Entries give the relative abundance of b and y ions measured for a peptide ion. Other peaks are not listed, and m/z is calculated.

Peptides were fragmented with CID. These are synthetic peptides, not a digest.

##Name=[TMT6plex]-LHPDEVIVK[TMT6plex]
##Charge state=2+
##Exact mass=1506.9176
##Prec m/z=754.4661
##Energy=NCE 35
# m/z,Intensity [%],Annotation
343.254,27,b1
344.252,4,y4^2
376.276,21,y1
411.221,1,b5^2
460.756,2,b6^2
475.344,16,y2
480.313,45,b2
514.813,2,y7^2
583.343,10,y8^2
588.428,16,y3
687.497,11,y4
692.393,29,b4
816.539,34,y5
821.435,8,b5
920.504,8,b6
931.566,10,y6
1028.619,100,y7
1033.588,10,b7
1132.656,12,b8
1165.678,18,y8
$$$$

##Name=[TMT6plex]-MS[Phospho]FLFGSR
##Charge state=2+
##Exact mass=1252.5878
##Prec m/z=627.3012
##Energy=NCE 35
# m/z,Intensity [%],Annotation
262.151,3,y2
290.166,12,y5^2
319.172,21,y3
361.211,17,b1
447.199,9,y7^2
466.241,46,y4
528.209,43,b2
675.277,12,b3
726.393,100,y6
788.362,38,b4
893.392,6,y7
935.430,26,b5
992.451,7,b6
1079.483,13,b7
$$$$

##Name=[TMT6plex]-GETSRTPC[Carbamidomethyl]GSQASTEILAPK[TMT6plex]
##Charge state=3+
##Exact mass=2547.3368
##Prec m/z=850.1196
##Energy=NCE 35
# m/z,Intensity [%],Annotation
376.276,16,y1
380.711,1,b5^2
416.234,3,b2
431.235,1,b6^2
473.328,80,y2
517.282,1,b3
544.366,22,y3
559.777,1,b8^2
604.314,1,b4
631.803,1,b10^2
657.450,21,y4
687.396,2,y11^2
695.833,13,b11^2
715.906,1,y12^2
731.351,8,b12^2
760.415,4,b5
770.534,11,y5
774.867,13,b13^2
795.922,1,y13^2
825.391,7,b14^2
861.463,2,b6
889.912,100,b15^2
899.576,5,y6
946.455,77,b16^2
1000.624,4,y7
1002.997,83,b17^2
1016.538,5,y17^2
1038.515,85,b18^2
1067.062,7,y18^2
1087.042,1,b19^2
1087.656,5,y8
1131.583,1,y19^2
1158.693,3,y9
1175.568,2,b9
1262.600,1,b10
1390.658,1,b11
1461.695,1,b12
$$$$

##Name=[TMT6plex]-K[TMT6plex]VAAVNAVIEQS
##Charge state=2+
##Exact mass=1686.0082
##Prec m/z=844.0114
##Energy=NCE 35
# m/z,Intensity [%],Annotation
476.235,2,y4
521.345,18,b6^2
556.863,57,b7^2
587.428,3,b1
606.397,100,b8^2
662.939,64,b9^2
686.497,4,b2
727.461,77,b10^2
757.534,4,b3
760.384,1,y7
791.490,65,b11^2
828.571,4,b4
927.639,9,b5
1041.682,5,b6
1112.719,7,b7
1211.788,20,b8
1324.872,14,b9
1453.914,6,b10
$$$$

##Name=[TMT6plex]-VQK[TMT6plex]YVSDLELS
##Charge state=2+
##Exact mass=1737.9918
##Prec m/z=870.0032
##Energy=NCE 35
# m/z,Intensity [%],Annotation
329.239,2,b1
538.847,4,b5^2
582.363,6,b6^2
639.877,100,b7^2
641.858,2,y9^2
696.419,25,b8^2
762.388,21,y7
814.555,4,b3
1076.687,4,b5
$$$$

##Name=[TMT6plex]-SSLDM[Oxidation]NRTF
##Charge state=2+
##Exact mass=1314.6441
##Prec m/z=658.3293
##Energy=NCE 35
# m/z,Intensity [%],Annotation
517.318,12,b3
525.266,24,b7^2
575.790,12,b8^2
632.345,100,b4
684.313,53,y5
$$$$

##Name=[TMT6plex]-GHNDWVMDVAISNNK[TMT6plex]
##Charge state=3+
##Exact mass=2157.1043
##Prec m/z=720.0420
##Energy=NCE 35
# m/z,Intensity [%],Annotation
376.276,9,y1
402.742,1,y5^2
420.204,2,b5^2
469.738,5,b6^2
490.319,11,y2
535.258,4,b7^2
538.294,1,b3
545.309,1,y8^2
592.771,35,b8^2
604.362,19,y3
610.829,1,y9^2
642.306,51,b9^2
653.320,3,b4
677.824,100,b10^2
691.394,33,y4
734.366,19,b11^2
777.882,26,b12^2
804.478,13,y5
834.904,8,b13^2
839.400,1,b5
875.515,8,y6
891.925,14,b14^2
938.468,3,b6
1283.604,4,b9
$$$$

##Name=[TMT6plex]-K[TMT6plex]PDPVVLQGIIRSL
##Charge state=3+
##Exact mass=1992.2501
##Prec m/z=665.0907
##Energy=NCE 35
# m/z,Intensity [%],Annotation
294.218,2,b1^2
400.258,100,b3^2
498.318,4,b5^2
547.852,5,b6^2
587.428,2,b1
604.394,4,b7^2
658.425,2,y6
696.934,2,b9^2
786.483,3,y7
799.508,1,b3
899.567,3,y8
998.636,2,y9
1194.757,25,y11
$$$$

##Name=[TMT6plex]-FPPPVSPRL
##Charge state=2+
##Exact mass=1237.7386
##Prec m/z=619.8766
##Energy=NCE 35
# m/z,Intensity [%],Annotation
377.239,59,b1
383.235,7,y7^2
385.256,2,y3
431.761,11,y8^2
472.288,2,y4
474.291,4,b2
554.329,10,b8^2
571.344,1,b3
668.397,4,b4
765.462,6,y7
767.465,4,b5
854.497,6,b6
862.515,100,y8
$$$$

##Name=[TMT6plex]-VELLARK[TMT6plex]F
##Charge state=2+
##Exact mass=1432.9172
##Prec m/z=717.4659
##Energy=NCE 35
# m/z,Intensity [%],Annotation
329.239,17,b1
375.745,2,y4^2
432.287,2,y5^2
456.297,5,b6^2
458.281,35,b2
488.829,27,y6^2
523.344,27,y2
553.350,32,y7^2
571.365,37,b3
634.926,100,b7^2
679.445,13,y3
684.449,19,b4
750.482,14,y4
755.486,11,b5
863.566,16,y5
911.588,15,b6
976.651,26,y6
1105.693,25,y7
$$$$